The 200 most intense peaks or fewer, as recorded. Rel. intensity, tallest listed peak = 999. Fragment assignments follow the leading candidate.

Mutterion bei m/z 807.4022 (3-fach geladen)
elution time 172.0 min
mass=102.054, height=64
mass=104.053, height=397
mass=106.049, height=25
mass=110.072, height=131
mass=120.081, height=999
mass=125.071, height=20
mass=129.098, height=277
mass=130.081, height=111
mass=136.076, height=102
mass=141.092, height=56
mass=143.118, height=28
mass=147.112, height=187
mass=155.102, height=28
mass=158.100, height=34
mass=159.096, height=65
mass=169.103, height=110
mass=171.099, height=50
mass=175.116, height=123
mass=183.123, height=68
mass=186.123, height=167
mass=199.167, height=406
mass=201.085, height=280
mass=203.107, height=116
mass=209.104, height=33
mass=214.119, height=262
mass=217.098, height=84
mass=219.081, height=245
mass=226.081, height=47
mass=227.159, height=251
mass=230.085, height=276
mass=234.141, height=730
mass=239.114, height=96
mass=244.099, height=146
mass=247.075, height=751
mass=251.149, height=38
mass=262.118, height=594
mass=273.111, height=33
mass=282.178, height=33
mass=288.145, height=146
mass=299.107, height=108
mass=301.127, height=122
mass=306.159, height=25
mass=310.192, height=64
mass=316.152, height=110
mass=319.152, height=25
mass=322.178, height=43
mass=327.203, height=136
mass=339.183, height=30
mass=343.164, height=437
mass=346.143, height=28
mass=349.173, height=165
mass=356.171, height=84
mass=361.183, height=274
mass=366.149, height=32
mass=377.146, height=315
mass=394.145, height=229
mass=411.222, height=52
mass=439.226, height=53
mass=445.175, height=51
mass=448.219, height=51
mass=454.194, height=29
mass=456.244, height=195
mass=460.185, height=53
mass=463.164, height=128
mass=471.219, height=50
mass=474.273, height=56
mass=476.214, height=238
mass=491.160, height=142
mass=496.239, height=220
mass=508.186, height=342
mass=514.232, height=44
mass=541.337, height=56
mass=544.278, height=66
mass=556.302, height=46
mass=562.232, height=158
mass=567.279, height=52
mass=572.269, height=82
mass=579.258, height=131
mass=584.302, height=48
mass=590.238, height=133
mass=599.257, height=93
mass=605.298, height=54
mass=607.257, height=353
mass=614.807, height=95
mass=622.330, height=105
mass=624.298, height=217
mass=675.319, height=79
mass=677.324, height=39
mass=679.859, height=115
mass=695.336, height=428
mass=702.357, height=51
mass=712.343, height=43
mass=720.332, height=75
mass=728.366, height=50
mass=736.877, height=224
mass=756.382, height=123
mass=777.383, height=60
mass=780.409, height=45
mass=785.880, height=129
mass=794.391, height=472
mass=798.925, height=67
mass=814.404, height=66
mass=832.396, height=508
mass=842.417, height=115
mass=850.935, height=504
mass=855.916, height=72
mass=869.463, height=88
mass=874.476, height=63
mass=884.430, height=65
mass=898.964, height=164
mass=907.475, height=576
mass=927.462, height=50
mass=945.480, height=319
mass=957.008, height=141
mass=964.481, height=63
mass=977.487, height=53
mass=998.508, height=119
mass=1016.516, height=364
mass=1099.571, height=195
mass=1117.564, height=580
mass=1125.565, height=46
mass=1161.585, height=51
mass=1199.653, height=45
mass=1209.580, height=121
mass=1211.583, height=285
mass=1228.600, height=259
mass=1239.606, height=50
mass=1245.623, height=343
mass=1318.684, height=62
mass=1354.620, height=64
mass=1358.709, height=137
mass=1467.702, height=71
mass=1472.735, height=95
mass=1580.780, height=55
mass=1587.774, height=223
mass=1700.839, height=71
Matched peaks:
147.112,y1
234.141,y2
349.173,y3
496.239,y4
624.298,y5
695.336,y6
832.396,y7
945.480,y8
1016.516,y9
1117.564,y10
1245.623,y11
1358.709,y12
679.859,y12²⁺
1472.735,y13
736.877,y13²⁺
1587.774,y14
794.391,y14²⁺
850.935,y15²⁺
907.475,y16²⁺
957.008,y17²⁺
247.075,b2
394.145,b3
508.186,b4
607.257,b5
720.332,b6
898.964,b16²⁺
677.324,y6-H2O
927.462,y8-H2O
998.508,y9-H2O
1228.600,y11-NH3
614.807,y11-NH3²⁺
728.366,y13-NH3²⁺
785.880,y14-NH3²⁺
842.417,y15-NH3²⁺
491.160,b4-NH3
219.081,a2
366.149,a3
579.258,a5
186.123,int NV-CO
209.104,int HA
214.119,int NV
251.149,int LH
262.118,int FN
327.203,int NVL
343.164,int IDN
377.146,int DFN
456.244,int LIDN
471.219,int DNLQ
474.273,int FNVL
476.214,int DFNV
104.053,immonium M
110.072,immonium H
120.081,immonium F
Likeliest peptide: MDFNVLIDNLQTALHAQFDSK
How sure: 99%
Alternatives: none
Chemical formula: C107H166N28O34S
Error: +0.2 ppm
Explained intensity: 65%
Protein's organism: Gallus gallus

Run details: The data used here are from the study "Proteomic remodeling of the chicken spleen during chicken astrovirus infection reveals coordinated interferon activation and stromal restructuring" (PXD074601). The origin of the sample is Gallus gallus. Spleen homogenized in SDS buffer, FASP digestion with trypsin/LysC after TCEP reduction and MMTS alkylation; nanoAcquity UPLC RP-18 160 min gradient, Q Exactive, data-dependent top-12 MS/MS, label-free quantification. Sample conditions: strain: specific-pathogen-free White Leghorn; material: spleen; time: 4 days post-infection. enzyme=trypsin. Note that the instrument was Q Exactive.